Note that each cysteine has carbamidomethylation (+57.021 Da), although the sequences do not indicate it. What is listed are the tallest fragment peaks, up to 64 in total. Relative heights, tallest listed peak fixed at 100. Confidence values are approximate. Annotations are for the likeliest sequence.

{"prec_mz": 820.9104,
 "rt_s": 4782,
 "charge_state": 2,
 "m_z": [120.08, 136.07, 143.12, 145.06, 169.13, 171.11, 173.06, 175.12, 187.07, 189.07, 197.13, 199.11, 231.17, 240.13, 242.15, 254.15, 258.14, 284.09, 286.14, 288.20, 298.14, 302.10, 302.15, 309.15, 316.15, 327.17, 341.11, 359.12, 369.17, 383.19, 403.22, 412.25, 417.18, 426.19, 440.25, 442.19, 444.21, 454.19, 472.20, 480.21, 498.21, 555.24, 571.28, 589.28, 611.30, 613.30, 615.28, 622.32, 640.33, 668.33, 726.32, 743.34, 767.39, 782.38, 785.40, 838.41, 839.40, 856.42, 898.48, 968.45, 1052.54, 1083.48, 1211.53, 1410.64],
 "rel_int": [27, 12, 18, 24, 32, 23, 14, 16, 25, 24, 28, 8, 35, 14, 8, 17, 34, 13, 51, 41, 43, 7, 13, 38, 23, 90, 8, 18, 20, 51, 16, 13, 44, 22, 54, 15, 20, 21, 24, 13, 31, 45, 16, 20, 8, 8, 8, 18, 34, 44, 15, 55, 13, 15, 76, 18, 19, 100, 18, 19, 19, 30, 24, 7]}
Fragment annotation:
b2	189.07
y2	231.17
internal-PVG	254.15
internal-GEN[+0.9840]-H2O	284.09
internal-GLD	286.14
internal-GEN[+0.9840]	302.10
b3	302.15
internal-PTQ-H2O	309.15
internal-PTQ	327.17
internal-GEN[+0.9840]G	359.12
internal-GLDP	383.19
y4	403.22
b4	417.18
internal-PTQL	440.25
internal-DPTQ	442.19
internal-PVGEN[+0.9840]	498.21
internal-PVGEN[+0.9840]G	555.24
y6	589.28
b6	615.28
b7	743.34
y8-H2O	767.39
y8	785.40
b8-H2O	838.41
b8-NH3	839.40
b8	856.42
y9	898.48
b10	1052.54
b14	1410.64
Peptide matches:
- MGLDPTQLPVGEN[+0.9840]GIV - 95%
Modified residues: deamidation on N13
Formula: C71H117N17O25S
Calculated monoisotopic mass: 1639.8127 Da
Precursor mass error: -3.9 ppm
Share of listed intensity explained: 55%
Bonds covered: 9 of 15
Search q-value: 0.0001
Source protein: Methylthioribulose-1-phosphate dehydratase (Apip, Q9WVQ5)
Protein's organism: Mus musculus

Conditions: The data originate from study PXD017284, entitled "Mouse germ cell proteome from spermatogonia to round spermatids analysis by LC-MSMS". Species: Mus musculus. Conditions of this sample: material: male germ cells; time: round spermatids; fraction: fraction 1. Digestion protease: trypsin. MS instrument: Q Exactive HF | fragmentation: HCD.